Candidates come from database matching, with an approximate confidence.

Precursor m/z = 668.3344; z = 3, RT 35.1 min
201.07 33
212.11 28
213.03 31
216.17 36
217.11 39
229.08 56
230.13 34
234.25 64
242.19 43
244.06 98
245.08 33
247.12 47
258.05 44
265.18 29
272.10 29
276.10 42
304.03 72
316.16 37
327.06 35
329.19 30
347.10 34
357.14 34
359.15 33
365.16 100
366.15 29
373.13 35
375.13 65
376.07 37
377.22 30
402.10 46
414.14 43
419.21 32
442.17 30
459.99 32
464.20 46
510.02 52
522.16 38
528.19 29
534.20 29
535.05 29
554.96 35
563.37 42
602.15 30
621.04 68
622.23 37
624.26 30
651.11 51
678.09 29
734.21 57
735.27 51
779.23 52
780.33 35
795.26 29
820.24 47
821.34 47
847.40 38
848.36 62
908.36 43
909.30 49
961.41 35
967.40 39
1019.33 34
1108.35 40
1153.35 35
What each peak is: 234.25 -> y(2); 365.16 -> y(3); 464.20 -> y(4); 563.37 -> y(5); 678.09 -> y(6); 779.23 -> y(7); 908.36 -> y(8); 621.04 -> y(11)^2; 242.19 -> b(2); 534.20 -> b(4); 967.40 -> b(8); 820.24 -> b(7) or b(14)^2; 366.15 -> y(3) isotope
Proposed peptides:
#1 KLYEQTGFQETDVVMSK 99%
PTMs: none
Chemical formula: C88H139N21O30S
Theoretical neutral mass: 2001.9717 Da
Precursor mass error: +4.8 ppm
Bonds covered: 11 of 16
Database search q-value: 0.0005
Taxon: Bacillus subtilis
Neutral mass: 2001.981 Da
Stretches of unproven order: K1-L2, Y3-E4, Q5-T6, G7-F8, S16-K17

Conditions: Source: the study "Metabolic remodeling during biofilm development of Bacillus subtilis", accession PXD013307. Sample species: Bacillus subtilis subsp. subtilis NCIB 3610 = ATCC 6051 = DSM 10. Cleaved with trypsin. Fragmentation by HCD. Fragment masses are of low resolution, good to about 0.5 m/z.